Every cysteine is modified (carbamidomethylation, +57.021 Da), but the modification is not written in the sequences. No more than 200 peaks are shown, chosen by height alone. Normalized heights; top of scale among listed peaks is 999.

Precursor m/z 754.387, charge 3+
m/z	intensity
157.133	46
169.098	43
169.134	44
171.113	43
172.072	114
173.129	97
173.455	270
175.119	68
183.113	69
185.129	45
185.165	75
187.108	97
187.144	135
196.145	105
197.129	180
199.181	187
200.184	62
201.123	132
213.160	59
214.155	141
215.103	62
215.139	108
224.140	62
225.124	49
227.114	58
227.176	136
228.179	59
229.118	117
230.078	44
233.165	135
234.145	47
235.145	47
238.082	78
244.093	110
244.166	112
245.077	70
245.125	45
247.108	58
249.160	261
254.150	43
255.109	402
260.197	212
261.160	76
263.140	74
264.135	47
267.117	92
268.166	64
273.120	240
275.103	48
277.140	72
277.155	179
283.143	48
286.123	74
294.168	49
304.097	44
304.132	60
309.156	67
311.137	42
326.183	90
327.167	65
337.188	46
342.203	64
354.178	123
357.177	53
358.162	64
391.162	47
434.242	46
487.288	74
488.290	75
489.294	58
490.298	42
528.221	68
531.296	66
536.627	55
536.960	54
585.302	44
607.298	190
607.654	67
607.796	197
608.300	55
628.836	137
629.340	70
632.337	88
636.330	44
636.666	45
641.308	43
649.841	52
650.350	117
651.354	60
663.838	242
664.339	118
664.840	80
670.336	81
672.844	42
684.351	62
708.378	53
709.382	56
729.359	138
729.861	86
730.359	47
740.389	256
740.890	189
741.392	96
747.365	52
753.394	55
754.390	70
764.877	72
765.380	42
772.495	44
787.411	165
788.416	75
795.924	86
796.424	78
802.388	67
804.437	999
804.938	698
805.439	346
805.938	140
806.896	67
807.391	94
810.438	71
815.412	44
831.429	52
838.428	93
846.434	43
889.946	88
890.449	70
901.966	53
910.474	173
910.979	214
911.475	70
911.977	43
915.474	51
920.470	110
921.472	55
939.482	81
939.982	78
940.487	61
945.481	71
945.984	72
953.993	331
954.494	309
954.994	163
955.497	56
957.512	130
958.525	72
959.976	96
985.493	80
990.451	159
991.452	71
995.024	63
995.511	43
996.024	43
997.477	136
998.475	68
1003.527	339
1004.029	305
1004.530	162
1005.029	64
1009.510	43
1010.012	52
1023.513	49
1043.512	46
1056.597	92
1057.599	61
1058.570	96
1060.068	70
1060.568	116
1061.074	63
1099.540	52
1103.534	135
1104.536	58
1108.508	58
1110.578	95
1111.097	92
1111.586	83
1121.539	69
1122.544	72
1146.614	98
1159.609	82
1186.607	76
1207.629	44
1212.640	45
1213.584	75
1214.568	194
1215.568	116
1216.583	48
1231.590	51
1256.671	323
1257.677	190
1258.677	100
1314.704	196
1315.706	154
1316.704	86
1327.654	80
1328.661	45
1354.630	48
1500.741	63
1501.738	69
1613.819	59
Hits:
- GNTVYILDEPTTGLHFQDIK: 99%
Modifications: none
Matched intensity: 16%
Protein: UvrABC system protein A (uvrA, D5RCJ7)
Taxon: Fusobacterium nucleatum
Measured neutral mass: 2260.139 Da
Order taken from the database: G1-N2, Y5-I6, D8-E9, G13-L14, F16-D18, I19-K20
What each peak is: 260.20 y2, 650.35 y5, 787.41 y6, 957.51 y8, 1058.57 y9, 1159.61 y10, 1256.67 y11, 628.84 y11++, 1500.74 y13, 1613.82 y14, 945.48 y16++, 995.02 y17++, 172.07 b2, 273.12 b3, 632.34 y5-H2O, 684.35 y12-H2O++, 255.11 b3-H2O, 354.18 b4-H2O, 245.13 a3, 754.39 precursor+++, 629.34 y11++ isotope, 651.35 y5 isotope, 788.42 y6 isotope, 945.98 y16++ isotope, 1257.68 y11 isotope, 1258.68 y11 2nd isotope, 1501.74 y13 isotope

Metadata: Sample from Fusobacterium nucleatum subsp. nucleatum ATCC 23726. Conditions of this sample: strain: ATCC 23726; material: cells; genome: NZ_CP028109.1. Cleaved with trypsin. Run on Orbitrap Fusion, fragmented with HCD.